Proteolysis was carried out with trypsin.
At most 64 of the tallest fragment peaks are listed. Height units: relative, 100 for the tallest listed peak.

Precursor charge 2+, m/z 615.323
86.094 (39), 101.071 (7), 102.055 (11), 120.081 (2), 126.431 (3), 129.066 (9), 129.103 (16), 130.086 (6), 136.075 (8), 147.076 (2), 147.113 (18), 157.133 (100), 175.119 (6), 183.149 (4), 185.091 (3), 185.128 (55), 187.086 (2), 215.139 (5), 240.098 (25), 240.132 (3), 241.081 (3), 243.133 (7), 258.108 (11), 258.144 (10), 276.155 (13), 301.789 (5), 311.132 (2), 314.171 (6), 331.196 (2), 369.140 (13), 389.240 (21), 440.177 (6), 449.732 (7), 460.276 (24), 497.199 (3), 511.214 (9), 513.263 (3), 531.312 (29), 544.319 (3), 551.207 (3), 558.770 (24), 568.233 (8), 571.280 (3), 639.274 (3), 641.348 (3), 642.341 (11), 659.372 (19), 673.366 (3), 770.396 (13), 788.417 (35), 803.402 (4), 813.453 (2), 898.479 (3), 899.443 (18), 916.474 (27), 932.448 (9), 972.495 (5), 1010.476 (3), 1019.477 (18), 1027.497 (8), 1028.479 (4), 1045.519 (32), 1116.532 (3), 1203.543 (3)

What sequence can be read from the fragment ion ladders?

Precursor at m/z 615.323 and 2+, hence neutral mass 1228.631 Da.

y series from the C-terminal end, starting value H2O + H+ (19.018):
y1 147.113: +128.095 = K
y2 276.155: +129.042 = E
y3 389.240: +113.085 = L/I
y4 460.276: +71.036 = A
y5 531.312: +71.036 = A
y6 659.372: +128.060 = Q
y7 788.417: +129.045 = E
y8 916.474: +128.057 = Q
y9 1045.519: +129.045 = E
Taking the last y ion from MH+ leaves 184.12 = tentatively A + L/I, order unknown

b ions in order from the N-terminus, measured from a proton (1.007):
b2 185.128: +184.121 = tentatively A + L/I, order unknown
b3 314.171: +129.043 = E

From these steps alone: {184.121}EQEQAALEK. Mass does not tell L from I, so L stands for either.

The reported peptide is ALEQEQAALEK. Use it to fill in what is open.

184.121 = AL (calculated 184.121)
The peptide's calculated mass is 1228.630 Da.

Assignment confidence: high, 99%
Peak annotations: 147.113 is y1 +K; 276.155 is y2 +E; 389.240 is y3 +L; 460.276 is y4 +A; 531.312 is y5 +A; 659.372 is y6 +Q; 788.417 is y7 +E; 916.474 is y8 +Q; 1045.519 is y9 +E; 185.128 is b2 +AL; 314.171 is b3 +E; 129.103 is y1-H2O; 130.086 is y1-NH3; 258.144 is y2-H2O; 642.341 is y6-NH3; 899.443 is y8-NH3; 449.732 is y8-H2O++; 1027.497 is y9-H2O; 157.133 is a2; 215.139 is int. LE-CO; 240.098 is int. EQ-H2O; 243.133 is int. LE; 258.108 is int. EQ; 86.094 is immonium L/I; 101.071 is immonium Q; 102.055 is immonium E